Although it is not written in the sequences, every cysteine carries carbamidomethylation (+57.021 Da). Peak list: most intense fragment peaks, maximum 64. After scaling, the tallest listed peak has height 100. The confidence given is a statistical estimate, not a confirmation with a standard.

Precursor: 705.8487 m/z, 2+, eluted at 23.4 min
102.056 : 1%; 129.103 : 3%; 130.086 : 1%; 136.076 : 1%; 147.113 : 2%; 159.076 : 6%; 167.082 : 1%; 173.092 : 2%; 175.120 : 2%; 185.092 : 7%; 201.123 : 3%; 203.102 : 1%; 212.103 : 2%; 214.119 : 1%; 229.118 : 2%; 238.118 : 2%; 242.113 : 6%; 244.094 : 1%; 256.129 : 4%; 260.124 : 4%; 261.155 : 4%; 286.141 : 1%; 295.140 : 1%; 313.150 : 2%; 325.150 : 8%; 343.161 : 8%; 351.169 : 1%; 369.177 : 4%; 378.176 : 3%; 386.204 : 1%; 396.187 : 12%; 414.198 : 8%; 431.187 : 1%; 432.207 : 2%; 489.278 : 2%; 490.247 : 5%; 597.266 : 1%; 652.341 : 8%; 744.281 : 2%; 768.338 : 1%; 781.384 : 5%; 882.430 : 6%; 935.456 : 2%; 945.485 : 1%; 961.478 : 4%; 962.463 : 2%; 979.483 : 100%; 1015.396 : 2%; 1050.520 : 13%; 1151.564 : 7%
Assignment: SATTAPTEYTNVR [99%]
Modified residues: none | Molecular formula: C59H95N17O23 | Theoretical neutral mass: 1409.6787 Da | Backbone bonds with an ion: 9 of 12 | From protein: von Willebrand and RING finger domain-containing protein (SMACR_01989, A0A8S8ZS22) | Location: 594-606 | Species: Sordaria macrospora | Precursor neutral mass: 1409.683 Da | Order taken from the database: S1-A2, T10-V12
Annotation: y1 = 175.120, y4 = 489.278, y5 = 652.341, y6 = 781.384, y7 = 882.430, y8 = 979.483, y8(2+) = 490.247, y9 = 1050.520, y10 = 1151.564, b2 = 159.076, b3 = 260.124, b5 = 432.207, y8-H2O = 961.478, y8-NH3 = 962.463, b3-H2O = 242.113, b4-H2O = 343.161, b5-H2O = 414.198, int(AT) = 173.092, int(TT-H2O) = 185.092, int(TT) = 203.102, int(NV) = 214.119, Imm-E = 102.056, Imm-Y = 136.076

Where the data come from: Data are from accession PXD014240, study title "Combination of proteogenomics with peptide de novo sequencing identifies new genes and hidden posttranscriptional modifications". The biological source of the sample is Sordaria macrospora. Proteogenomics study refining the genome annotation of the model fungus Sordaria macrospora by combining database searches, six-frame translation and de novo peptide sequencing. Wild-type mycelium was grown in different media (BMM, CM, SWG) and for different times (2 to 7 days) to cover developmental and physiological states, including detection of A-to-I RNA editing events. The sample: strain: R19027 (wild type); genotype: wild type; genome: PRJNA391581; material: mycelium; time: 7 days; medium: BMM liquid medium; method: trypsin digestion, pH 8. Digestion was done with trypsin.